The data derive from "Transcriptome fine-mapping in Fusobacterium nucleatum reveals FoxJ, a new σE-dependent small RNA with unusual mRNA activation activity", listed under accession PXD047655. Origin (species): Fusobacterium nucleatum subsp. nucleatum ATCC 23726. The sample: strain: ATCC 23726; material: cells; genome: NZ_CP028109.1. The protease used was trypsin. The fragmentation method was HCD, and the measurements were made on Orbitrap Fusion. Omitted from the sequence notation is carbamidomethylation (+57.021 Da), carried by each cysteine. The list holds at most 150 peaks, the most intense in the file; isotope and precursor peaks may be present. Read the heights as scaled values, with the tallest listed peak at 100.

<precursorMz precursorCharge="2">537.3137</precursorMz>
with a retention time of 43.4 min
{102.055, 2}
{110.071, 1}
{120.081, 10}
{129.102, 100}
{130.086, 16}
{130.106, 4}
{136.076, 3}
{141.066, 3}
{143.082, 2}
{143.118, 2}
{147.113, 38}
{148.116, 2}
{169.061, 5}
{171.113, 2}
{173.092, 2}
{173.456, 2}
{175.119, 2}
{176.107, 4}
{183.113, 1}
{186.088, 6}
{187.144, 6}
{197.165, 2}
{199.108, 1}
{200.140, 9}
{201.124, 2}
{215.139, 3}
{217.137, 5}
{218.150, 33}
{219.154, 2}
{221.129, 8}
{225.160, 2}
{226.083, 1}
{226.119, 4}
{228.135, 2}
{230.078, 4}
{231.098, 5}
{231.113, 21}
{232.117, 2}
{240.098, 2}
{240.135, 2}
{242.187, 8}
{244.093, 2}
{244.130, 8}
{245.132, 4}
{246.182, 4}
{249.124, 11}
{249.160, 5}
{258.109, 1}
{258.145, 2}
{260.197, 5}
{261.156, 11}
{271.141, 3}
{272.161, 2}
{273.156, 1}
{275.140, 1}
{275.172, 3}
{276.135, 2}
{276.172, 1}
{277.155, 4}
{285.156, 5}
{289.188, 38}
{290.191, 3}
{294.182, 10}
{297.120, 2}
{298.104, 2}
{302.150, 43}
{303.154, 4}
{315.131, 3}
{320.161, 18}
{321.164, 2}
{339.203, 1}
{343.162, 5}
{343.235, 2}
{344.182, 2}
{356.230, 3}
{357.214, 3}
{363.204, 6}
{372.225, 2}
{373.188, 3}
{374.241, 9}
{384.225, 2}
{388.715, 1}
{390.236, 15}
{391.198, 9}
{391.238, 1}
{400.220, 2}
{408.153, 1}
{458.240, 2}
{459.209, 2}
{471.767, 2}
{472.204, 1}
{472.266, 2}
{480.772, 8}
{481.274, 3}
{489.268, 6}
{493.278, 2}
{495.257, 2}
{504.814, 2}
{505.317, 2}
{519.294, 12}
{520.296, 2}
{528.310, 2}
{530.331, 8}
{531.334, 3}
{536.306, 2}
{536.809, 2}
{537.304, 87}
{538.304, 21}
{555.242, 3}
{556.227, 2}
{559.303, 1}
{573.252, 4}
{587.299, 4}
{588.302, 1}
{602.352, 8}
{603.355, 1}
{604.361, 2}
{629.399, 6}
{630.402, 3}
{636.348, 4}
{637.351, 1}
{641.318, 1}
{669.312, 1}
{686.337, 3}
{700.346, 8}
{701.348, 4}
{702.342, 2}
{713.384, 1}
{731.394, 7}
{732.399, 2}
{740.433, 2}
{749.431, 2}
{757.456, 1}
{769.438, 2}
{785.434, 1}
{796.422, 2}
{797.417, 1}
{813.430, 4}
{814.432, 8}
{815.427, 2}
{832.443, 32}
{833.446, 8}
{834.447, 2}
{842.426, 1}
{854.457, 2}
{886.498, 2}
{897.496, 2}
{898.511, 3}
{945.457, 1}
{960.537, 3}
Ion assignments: 147.113 -> y1 +K, 260.197 -> y2 +I, 374.241 -> y3 +N, 489.268 -> y4 +D, 602.352 -> y5 +I, 731.394 -> y6 +E, 832.443 -> y7 +T, 960.537 -> y8 +K, 480.772 -> y8(2+), 242.187 -> b2 +IK, 343.235 -> b3 +T, 814.432 -> b7, 129.102 -> y1-H2O, 130.086 -> y1-NH3, 356.230 -> y3-H2O, 357.214 -> y3-NH3, 713.384 -> y6-H2O, 471.767 -> y8-H2O(2+), 225.160 -> b2-NH3, 796.422 -> b7-H2O, 528.310 -> precursor-H2O(2+), 343.162 -> internal IDN, 344.182 -> internal TEI, 459.209 -> internal TEID, 472.204 -> internal EIDN, 102.055 -> imm(E), 130.106 -> y1-H2O iso1, 148.116 -> y1 iso1, 472.266 -> y8-H2O(2+) iso1, 481.274 -> y8(2+) iso1, 603.355 -> y5 iso1, 732.399 -> y6 iso1, 833.446 -> y7 iso1, 834.447 -> y7 iso2
Top hit: IKTEIDNIK
Reliability: almost certain
Modifications: none
Calculated monoisotopic mass: 1072.6128 Da
Share of listed intensity explained: 32%
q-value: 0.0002
Further peaks fit a co-eluting peptide: ANEQVGNIVK, 2+, precursor 536.29. Ions: 186.088 -> b2, 246.182 -> y2, 315.131 -> b3, 530.331 -> y5, 629.399 -> y6, 757.456 -> y7, 886.498 -> y8